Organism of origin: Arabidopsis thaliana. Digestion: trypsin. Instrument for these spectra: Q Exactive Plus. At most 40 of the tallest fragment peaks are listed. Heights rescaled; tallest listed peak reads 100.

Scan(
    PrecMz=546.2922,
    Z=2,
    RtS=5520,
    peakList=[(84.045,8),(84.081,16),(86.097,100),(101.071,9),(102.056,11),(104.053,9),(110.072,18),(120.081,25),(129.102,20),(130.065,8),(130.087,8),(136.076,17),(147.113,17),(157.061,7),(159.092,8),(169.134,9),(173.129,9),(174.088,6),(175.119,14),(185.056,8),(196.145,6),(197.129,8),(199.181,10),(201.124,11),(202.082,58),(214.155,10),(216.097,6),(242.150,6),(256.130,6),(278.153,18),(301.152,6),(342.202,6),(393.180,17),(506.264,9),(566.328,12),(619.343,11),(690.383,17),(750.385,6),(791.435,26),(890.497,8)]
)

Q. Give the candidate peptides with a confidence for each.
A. SNVTALIDMK - 0.99

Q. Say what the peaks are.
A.
| m/z | ion |
|---|---|
| 84.08 | Imm-K-NH3 |
| 86.10 | Imm-L/I |
| 104.05 | Imm-M |
| 129.10 | y1-H2O+ |
| 130.09 | y1-NH3+ |
| 147.11 | y1+ |
| 173.13 | int VT-CO |
| 174.09 | a2+ |
| 185.06 | b2-NH3+ |
| 201.12 | int VT |
| 202.08 | b2+ |
| 278.15 | y2+ |
| 301.15 | b3+ |
| 342.20 | int LID |
| 393.18 | y3+ |
| 506.26 | y4+ |
| 619.34 | y5+ |
| 690.38 | y6+ |
| 791.44 | y7+ |
| 890.50 | y8+ |

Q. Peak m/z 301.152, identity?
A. m/z 301.152 represents b3+, namely the first 3 residues (SNV), charge 1+.

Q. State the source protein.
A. Insulin-degrading enzyme-like 1, peroxisomal (PXM16, O22941), residues 849 to 858 (not unique: other genes encoding it, 1).